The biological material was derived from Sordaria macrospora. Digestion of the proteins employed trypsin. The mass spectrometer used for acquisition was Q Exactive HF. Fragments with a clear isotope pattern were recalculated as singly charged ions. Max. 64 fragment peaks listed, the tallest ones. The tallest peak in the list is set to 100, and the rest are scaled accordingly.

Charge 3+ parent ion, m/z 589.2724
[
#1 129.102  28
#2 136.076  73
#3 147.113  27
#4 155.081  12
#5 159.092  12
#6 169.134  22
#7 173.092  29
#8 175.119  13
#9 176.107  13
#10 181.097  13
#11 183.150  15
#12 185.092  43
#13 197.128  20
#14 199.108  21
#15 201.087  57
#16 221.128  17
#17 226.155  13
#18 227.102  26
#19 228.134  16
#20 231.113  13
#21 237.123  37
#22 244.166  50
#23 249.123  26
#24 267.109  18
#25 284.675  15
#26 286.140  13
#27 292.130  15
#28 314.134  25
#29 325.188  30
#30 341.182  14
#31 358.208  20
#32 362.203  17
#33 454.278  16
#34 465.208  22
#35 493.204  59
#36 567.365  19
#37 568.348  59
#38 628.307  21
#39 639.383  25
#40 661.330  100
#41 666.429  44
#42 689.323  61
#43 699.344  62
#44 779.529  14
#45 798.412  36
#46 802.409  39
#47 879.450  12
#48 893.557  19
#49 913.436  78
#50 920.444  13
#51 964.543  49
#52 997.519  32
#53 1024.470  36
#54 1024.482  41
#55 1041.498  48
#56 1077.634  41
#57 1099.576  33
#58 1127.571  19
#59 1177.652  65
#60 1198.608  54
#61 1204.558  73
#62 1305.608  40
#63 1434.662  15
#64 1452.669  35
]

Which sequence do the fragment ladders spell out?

The precursor sits at m/z 589.2724 with charge 3+, so the neutral mass is 1764.795 Da.

The y ladder begins at 19.018 (water plus a proton) and is read from the C-terminus:
y1 147.113: +128.095 = K
y3 362.203: +215.090 = tentatively N + T, or Q + S, order unknown
y5 628.307: +266.104 = tentatively E + H, order unknown
y6 699.344: +71.037 = A
y7 798.412: +99.068 = V
y8 913.436: +115.024 = D
y9 1041.498: +128.062 = Q
y10 1204.558: +163.060 = Y
y11 1305.608: +101.050 = T
y12 1452.669: +147.061 = F
From the final y ion to the whole peptide (MH+): 313.13 = a stretch of undetermined residues

The b ladder begins at 1.007 (a proton) and is read from the N-terminus:
b2 185.092: +184.085 = tentatively P + S, order unknown
b3 314.134: +129.042 = E

Combined: [184.085]EFTYQDVA[266.104][215.090]K. These steps give only the mass of each gap.

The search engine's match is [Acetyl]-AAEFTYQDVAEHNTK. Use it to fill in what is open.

- [Acetyl]-AA: calculated 184.085, observed 184.085
- EH: calculated 266.102, observed 266.104
- NT: calculated 215.091, observed 215.090
Peptide mass: 1764.795 Da (calculated).

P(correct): 0.99
Peak identities: 129.102 (y1-H2O+); 136.076 (imm. Y); 147.113 (y1+); 173.092 (y3-NH3++); 185.092 (b2+); 286.140 (a3+); 314.134 (b3+); 362.203 (y3+); 628.307 (y5+); 699.344 (y6+); 798.412 (y7+); 913.436 (y8+); 1024.470 (y9-NH3+); 1041.498 (y9+); 1204.558 (y10+); 1305.608 (y11+); 1434.662 (y12-H2O+); 1452.669 (y12+)